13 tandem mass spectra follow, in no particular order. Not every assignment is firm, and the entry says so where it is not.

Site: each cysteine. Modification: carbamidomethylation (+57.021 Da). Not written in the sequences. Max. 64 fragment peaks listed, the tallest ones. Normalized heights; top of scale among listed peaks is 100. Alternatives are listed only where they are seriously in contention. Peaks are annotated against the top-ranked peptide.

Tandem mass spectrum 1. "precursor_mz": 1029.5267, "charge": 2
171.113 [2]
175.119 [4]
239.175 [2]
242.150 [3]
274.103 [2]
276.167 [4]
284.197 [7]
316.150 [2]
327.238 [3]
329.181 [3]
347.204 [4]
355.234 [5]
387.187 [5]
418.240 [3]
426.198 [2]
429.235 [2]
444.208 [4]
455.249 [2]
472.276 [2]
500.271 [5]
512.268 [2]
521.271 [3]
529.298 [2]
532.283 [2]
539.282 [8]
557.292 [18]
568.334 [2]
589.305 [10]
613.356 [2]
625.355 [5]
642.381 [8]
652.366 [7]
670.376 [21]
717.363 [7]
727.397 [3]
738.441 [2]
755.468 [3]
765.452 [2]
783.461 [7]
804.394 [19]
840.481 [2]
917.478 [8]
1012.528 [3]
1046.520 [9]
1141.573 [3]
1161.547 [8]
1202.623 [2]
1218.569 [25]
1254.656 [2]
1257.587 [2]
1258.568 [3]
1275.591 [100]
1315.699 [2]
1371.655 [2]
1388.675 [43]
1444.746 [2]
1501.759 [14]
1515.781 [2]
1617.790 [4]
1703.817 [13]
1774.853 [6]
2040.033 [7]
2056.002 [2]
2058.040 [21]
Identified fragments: y1 at 175.119; y11 at 1202.623; y12 at 1315.699; y13 at 1444.746; y14 at 1515.781; precursor at 2058.040
Peptide candidates:
1) AGELTAAELDSVM(+15.99)VVVANPR [moderate]

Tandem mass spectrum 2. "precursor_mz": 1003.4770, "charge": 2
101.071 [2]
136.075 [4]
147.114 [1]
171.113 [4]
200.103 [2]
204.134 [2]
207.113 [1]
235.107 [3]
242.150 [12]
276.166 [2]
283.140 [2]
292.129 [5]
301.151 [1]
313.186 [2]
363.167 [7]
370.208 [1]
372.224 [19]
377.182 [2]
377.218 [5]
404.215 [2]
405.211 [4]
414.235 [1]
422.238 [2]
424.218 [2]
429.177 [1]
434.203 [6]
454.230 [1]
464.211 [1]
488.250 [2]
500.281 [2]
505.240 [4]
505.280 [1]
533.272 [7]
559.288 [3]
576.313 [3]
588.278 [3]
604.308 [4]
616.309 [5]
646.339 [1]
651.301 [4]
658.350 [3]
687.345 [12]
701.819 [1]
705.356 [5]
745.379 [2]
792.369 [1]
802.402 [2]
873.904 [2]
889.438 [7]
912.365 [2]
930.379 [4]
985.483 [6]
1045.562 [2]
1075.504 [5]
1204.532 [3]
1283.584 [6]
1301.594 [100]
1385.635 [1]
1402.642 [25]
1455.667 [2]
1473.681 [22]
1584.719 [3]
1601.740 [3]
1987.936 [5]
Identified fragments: Imm-Q at 101.071; Imm-Y at 136.075; y1 at 147.114; b2 at 171.113; QA internal at 200.103; y2 at 204.134; AY-CO internal at 207.113; AY internal at 235.107; b3 at 242.150; QAT-H2O internal at 283.140; YQ internal at 292.129; QAT internal at 301.151; AYQ internal at 363.167; y4 at 372.224; a4 at 377.218; b4 at 405.211; AAYQ internal at 434.203; YQAT internal at 464.211; y5 at 500.281; a5 at 505.280; b5 at 533.272; a6 at 576.313; b6 at 604.308; y14^2 at 651.301; y7 at 658.350; b7-H2O at 687.345; y15^2 at 701.819; b7 at 705.356; y8 at 745.379; y17-H2O^2 at 792.369; b8 at 802.402; y18-H2O^2 at 873.904; y10 at 889.438; y12 at 1075.504; y14-H2O at 1283.584; y14 at 1301.594; y15 at 1402.642; y16-H2O at 1455.667; y16 at 1473.681; y17-NH3 at 1584.719; y17 at 1601.740
Peptide candidates:
1) VAAYQATPEADSGSGTQPAGK [very strong]
Modified residues: none | Molecular formula: C84H132N24O33 | Calculated mass: 2004.9389 Da

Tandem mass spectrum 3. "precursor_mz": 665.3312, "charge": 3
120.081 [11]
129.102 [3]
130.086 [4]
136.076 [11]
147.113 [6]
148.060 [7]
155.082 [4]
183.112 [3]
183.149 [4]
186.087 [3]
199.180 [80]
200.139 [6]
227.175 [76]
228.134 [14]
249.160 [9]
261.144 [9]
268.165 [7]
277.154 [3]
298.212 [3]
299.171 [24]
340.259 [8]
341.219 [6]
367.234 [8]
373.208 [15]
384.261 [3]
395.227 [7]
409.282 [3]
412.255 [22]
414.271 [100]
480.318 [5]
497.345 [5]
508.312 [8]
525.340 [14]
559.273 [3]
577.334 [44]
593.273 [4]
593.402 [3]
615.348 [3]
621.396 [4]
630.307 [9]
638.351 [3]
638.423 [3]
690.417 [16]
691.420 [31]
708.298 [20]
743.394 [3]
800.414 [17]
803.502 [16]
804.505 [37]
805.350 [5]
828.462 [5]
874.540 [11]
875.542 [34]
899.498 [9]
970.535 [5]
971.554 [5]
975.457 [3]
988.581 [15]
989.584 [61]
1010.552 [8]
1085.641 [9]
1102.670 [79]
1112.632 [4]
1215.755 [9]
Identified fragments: Imm-F at 120.081; y1-H2O at 129.102; y1-NH3 at 130.086; Imm-Y at 136.076; y1 at 147.113; a2 at 249.160; b2 at 277.154; y3 at 373.208; y5 at 559.273; y6 at 630.307; y7 at 743.394; y8 at 800.414; y10 at 1010.552
Peptide candidates:
1) LYPGGSFFDPLGLAADPEK [strong]
Modified residues: none | Molecular formula: C94H136N20O28 | Calculated mass: 1992.9833 Da

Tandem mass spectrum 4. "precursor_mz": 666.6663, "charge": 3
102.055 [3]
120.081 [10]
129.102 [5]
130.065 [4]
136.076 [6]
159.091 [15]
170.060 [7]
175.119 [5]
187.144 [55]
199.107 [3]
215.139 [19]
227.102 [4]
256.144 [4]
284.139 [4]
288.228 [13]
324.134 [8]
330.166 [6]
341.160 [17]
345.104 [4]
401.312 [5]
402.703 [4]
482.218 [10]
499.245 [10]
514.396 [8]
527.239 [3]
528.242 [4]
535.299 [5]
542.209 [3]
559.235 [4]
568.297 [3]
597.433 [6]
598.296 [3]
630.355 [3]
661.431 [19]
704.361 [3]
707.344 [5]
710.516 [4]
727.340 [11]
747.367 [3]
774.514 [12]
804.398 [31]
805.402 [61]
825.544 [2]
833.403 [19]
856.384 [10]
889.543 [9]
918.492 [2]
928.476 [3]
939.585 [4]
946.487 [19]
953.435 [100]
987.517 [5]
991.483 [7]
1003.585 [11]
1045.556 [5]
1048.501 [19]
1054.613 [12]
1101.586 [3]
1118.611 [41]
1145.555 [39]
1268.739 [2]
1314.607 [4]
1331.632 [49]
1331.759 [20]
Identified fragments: Imm-E at 102.055; Imm-F at 120.081; Imm-Y at 136.076; y1 at 175.119; b2-NH3 at 199.107; PDIEL internal at 568.297; y4 at 598.296; b6 at 704.361; y5 at 727.340; b7 at 833.403; y6 at 856.384; a8 at 918.492; b8-H2O at 928.476; b8 at 946.487; y7 at 953.435; b9 at 1045.556
Peptide candidates:
1) SKYPDIELVPEEEFFR [very strong]
Modified residues: none | Molecular formula: C93H136N20O29 | Calculated mass: 1996.9782 Da

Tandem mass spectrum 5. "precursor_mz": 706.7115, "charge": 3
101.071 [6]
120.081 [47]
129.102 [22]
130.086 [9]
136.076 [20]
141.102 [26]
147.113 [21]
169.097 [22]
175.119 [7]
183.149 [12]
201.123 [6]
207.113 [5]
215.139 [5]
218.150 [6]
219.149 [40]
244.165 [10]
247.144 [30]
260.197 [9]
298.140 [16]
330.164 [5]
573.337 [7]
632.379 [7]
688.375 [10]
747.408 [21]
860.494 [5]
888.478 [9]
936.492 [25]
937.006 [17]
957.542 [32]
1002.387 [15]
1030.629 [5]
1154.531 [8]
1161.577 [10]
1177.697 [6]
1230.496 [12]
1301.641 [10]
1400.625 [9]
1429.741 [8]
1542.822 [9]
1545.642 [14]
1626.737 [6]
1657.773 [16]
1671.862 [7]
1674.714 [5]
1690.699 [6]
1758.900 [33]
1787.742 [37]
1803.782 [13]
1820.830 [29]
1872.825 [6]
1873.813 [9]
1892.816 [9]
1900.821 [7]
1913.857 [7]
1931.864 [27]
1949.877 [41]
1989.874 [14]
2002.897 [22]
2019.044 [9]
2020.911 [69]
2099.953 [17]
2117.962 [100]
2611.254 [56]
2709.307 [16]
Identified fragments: Imm-F at 120.081; y1-H2O at 129.102; y1-NH3 at 130.086; y1 at 147.113; a2 at 219.149; b2 at 247.144; y2 at 260.197; LSE internal at 330.164; y5 at 632.379; y6 at 747.408; y7 at 860.494; y16^2 at 936.492; y8 at 957.542; b10 at 1161.577; y11 at 1301.641; y12 at 1429.741; y13 at 1542.822; y14 at 1671.862; y15 at 1758.900; y17 at 2019.044
Peptide candidates:
1) VFLSEIKDDNPIDCLVIK [very strong]
Modified residues: only the fixed ones | Molecular formula: C95H156N22O30S | Calculated mass: 2117.1078 Da | Protein: DNA (cytosine-5-)-methyltransferase (cmt3b, X5JTY0)

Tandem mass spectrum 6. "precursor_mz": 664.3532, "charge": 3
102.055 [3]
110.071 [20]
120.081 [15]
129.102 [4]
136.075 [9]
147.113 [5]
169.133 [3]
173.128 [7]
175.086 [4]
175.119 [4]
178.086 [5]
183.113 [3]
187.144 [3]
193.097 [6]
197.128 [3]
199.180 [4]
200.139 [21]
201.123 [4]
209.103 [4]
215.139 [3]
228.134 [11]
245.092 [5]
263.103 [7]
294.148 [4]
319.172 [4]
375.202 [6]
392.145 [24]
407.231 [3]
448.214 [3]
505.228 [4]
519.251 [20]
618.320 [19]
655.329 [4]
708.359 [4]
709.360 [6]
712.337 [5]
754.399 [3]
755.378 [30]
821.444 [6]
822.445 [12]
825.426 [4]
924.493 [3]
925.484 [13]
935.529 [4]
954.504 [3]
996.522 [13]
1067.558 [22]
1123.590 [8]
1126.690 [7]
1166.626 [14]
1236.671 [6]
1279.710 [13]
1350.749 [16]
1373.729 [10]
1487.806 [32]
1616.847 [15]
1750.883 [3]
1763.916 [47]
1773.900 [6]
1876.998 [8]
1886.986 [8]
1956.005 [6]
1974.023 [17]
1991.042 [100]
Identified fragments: Imm-H at 110.071; Imm-F at 120.081; y1-H2O at 129.102; y1 at 147.113; b5 at 519.251; b6 at 618.320; b7 at 755.378; y10 at 1123.590; y11 at 1236.671; y12 at 1373.729; y17 at 1876.998; precursor at 1991.042
Peptide candidates:
1) NGFISVHLAPGSKFNFQK [strong]
Modified residues: none | Molecular formula: C93H139N25O24 | Calculated mass: 1990.0425 Da

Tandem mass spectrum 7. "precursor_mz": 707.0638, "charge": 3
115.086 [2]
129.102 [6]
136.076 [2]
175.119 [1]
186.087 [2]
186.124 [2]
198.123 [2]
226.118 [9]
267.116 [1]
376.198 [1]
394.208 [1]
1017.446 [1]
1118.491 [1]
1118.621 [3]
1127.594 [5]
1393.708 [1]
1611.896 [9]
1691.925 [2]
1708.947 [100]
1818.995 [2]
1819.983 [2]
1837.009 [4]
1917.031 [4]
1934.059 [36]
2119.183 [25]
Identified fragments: y1 at 175.119; b2 at 186.124; PQ-CO internal at 198.123; PQ internal at 226.118; b4-NH3 at 394.208; y14 at 1611.896; y15-NH3 at 1691.925; y15 at 1708.947; y16-H2O at 1818.995; y16-NH3 at 1819.983; y16 at 1837.009; y17-NH3 at 1917.031; y17 at 1934.059; precursor at 2119.183
Peptide candidates:
1) GKPQPPFEQVRPALSALQR [strong]
Modified residues: none | Molecular formula: C95H155N29O26 | Calculated mass: 2118.1698 Da

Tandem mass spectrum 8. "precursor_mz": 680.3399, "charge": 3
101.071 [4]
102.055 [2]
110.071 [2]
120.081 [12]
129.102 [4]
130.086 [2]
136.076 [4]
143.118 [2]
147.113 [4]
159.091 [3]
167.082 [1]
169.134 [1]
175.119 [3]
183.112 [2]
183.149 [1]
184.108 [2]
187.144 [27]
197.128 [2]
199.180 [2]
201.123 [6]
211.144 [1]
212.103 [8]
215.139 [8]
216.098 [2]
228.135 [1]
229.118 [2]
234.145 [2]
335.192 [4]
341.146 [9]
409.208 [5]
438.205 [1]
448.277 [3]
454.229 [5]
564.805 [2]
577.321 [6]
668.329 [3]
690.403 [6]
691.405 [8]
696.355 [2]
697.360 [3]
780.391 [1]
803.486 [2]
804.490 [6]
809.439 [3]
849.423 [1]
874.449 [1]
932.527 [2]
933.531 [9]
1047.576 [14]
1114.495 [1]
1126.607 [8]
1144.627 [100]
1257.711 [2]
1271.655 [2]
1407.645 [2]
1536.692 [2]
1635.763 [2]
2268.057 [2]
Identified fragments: Imm-Q at 101.071; a1 at 102.055; Imm-H at 110.071; Imm-F at 120.081; y1-H2O at 129.102; y1-NH3 at 130.086; y1 at 147.113; a2 at 201.123; b2 at 229.118; y12^2 at 668.329; y14-NH3^2 at 780.391; y12-CH4SO at 1271.655
Peptide candidates:
1) EVFSQLVQGGHGFLVM(+15.99)M(+15.99)K [weak]

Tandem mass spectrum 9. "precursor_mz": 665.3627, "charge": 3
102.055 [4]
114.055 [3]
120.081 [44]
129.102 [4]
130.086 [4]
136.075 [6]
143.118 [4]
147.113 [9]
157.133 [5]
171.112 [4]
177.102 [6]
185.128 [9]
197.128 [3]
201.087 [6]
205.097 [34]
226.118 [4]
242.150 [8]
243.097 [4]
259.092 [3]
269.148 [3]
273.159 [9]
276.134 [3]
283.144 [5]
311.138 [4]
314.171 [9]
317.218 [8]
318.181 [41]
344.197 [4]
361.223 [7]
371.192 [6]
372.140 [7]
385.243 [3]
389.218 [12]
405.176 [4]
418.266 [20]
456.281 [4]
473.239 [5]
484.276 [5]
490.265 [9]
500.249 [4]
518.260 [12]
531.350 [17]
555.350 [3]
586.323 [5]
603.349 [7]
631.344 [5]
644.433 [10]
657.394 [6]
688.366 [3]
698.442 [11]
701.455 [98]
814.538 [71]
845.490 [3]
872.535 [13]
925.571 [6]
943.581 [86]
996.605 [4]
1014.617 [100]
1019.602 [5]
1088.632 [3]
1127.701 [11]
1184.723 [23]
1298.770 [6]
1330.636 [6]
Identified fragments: Imm-E at 102.055; b1 at 114.055; y1-H2O at 129.102; y1-NH3 at 130.086; Imm-Y at 136.075; y1 at 147.113; b2 at 243.097; b3 at 372.140; y6 at 698.442; y9 at 1088.632; y11 at 1298.770
Peptide candidates:
1) (+42.01)-AEEVPQPLNYIPEVILK [strong]
Modified residues: acetylation on the N-terminus | Molecular formula: C93H148N20O28 | Calculated mass: 1993.0772 Da | Protein: 60S ribosomal protein L7-1 (LOC107764206, A0A1S3XE32)

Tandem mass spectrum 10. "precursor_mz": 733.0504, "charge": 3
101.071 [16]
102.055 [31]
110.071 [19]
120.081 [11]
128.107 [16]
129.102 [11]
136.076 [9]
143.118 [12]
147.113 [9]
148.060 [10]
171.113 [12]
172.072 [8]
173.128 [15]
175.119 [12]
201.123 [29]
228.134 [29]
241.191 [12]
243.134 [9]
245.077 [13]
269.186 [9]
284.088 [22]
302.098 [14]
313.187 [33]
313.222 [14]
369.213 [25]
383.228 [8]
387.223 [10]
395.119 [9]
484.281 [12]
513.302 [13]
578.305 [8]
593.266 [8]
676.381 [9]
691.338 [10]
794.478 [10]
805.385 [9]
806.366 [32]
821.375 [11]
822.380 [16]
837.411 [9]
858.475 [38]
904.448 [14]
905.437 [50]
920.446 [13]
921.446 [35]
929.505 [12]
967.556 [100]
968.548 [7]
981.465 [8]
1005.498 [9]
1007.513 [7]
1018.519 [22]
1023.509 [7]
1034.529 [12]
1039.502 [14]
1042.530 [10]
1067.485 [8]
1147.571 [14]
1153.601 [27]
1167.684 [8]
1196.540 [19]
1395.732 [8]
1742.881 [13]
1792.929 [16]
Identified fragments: Imm-E at 102.055; Imm-H at 110.071; y1-H2O at 129.102; a2 at 143.118; y1 at 147.113; b2 at 171.113; b3 at 228.134; y5-CH4SO at 513.302; y8-CH4SO at 794.478; y8 at 858.475; y17-NH3^2 at 920.446; y9 at 929.505; y19-NH3^2 at 1005.498; y20^2 at 1042.530; y13 at 1395.732; y16 at 1742.881; y17-CH4SO at 1792.929
Peptide candidates:
1) LGGLNSM(+15.99)LTVEHAPAIPM(+15.99)VSK [strong]
Modified residues: oxidation on M7 and oxidation on M18 | Molecular formula: C95H161N25O30S2 | Calculated mass: 2196.1283 Da

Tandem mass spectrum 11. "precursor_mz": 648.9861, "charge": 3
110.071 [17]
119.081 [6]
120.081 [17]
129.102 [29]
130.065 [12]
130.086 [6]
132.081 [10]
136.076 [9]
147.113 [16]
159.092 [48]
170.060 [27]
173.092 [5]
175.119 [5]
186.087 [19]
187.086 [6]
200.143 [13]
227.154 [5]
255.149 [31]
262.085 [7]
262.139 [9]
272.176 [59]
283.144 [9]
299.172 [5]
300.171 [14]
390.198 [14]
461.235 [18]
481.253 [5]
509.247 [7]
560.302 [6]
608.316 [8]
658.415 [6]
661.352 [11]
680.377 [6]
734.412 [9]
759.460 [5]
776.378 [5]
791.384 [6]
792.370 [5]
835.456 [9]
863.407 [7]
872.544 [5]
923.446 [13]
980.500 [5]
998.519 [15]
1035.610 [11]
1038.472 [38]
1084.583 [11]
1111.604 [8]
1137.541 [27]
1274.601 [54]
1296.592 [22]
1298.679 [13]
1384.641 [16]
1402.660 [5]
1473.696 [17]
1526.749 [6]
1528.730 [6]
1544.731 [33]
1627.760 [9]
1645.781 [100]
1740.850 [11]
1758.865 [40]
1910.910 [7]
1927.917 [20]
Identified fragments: Imm-H at 110.071; Imm-F at 120.081; y1-H2O at 129.102; y1-NH3 at 130.086; y1 at 147.113; Imm-W at 159.092; TA internal at 173.092; y2 at 262.139; a2 at 272.176; VAGA internal at 299.172; b2 at 300.171; y4 at 390.198; y5 at 461.235; y6 at 560.302; y7 at 661.352; y8 at 776.378; b7-NH3 at 791.384; y9 at 923.446; y10 at 1038.472; y11 at 1137.541; y12 at 1274.601; y13-H2O at 1384.641; y13 at 1402.660; y14 at 1473.696; y15 at 1544.731; y16-H2O at 1627.760; y16 at 1645.781; y17-H2O at 1740.850; y17 at 1758.865
Peptide candidates:
1) WLTAAQHVDFDTVAGADK [very strong]
Modified residues: none | Molecular formula: C87H129N23O28 | Calculated mass: 1943.9377 Da

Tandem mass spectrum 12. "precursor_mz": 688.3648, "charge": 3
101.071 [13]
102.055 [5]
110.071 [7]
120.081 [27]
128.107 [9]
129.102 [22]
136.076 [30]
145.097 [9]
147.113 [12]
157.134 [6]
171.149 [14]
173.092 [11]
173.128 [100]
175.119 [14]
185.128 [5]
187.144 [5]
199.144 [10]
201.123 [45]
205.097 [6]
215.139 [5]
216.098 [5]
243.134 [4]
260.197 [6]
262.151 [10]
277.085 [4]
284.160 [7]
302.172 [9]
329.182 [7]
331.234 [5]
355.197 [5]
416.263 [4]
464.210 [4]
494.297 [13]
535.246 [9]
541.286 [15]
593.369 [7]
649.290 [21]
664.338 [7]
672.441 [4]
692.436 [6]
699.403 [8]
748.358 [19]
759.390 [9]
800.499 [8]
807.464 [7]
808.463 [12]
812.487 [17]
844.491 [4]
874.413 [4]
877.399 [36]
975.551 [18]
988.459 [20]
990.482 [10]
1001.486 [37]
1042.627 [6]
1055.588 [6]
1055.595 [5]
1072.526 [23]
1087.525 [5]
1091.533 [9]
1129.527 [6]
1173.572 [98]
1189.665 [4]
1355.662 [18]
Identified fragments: Imm-Q at 101.071; Imm-E at 102.055; Imm-F at 120.081; a2 at 171.149; y1 at 175.119; b2 at 199.144; y2 at 262.151; SQL internal at 329.182; y4 at 464.210; y5 at 535.246; y6 at 649.290; y7 at 748.358; b8 at 844.491; y8 at 877.399; y9 at 990.482; b10-H2O at 1055.588; y10 at 1091.533
Peptide candidates:
1) VVSQLLGFQTIEVNASDSR [very strong]
Modified residues: none | Molecular formula: C89H147N25O31 | Calculated mass: 2062.0695 Da

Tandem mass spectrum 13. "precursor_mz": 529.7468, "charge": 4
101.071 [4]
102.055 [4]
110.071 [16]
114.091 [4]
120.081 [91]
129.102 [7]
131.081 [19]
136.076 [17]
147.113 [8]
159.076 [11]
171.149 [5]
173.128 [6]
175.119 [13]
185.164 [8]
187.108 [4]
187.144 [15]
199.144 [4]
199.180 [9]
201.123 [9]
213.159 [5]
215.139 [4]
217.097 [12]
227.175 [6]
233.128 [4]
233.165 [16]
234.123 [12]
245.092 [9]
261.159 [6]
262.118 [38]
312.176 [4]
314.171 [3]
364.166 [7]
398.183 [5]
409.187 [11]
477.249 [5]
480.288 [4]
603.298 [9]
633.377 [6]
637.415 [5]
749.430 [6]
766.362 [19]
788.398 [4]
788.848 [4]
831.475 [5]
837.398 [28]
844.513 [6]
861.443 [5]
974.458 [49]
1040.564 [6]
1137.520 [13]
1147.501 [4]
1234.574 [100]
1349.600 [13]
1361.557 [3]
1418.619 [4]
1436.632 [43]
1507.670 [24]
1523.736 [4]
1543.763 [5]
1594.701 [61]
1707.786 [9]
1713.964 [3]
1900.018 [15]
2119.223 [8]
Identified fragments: Imm-Q at 101.071; Imm-H at 110.071; Imm-F at 120.081; SA-CO internal at 131.081; Imm-Y at 136.076; SA internal at 159.076; LS-CO internal at 173.128; y1 at 175.119; LS internal at 201.123; FL-CO internal at 233.165; a2 at 234.123; b2-NH3 at 245.092; FL internal at 261.159; b2 at 262.118; y2 at 312.176; PYH internal at 398.183; b3 at 409.187; y4 at 603.298; y5 at 766.362; y13-H2O^2 at 788.848; y6 at 837.398; y7 at 974.458; y8 at 1137.520; y9 at 1234.574; y10 at 1349.600; y11-H2O at 1418.619; y11 at 1436.632; y12 at 1507.670; y13 at 1594.701; y14 at 1707.786
Peptide candidates:
1) FNFLSASDPYHAYYQHR [very strong]
Modified residues: none | Molecular formula: C99H130N26O27 | Calculated mass: 2114.9599 Da

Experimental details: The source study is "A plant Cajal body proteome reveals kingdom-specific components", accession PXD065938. Sample origin: Nicotiana benthamiana. Proteins were digested with trypsin. Processing: isotope clusters collapsed and converted to charge 1; other peaks left as measured.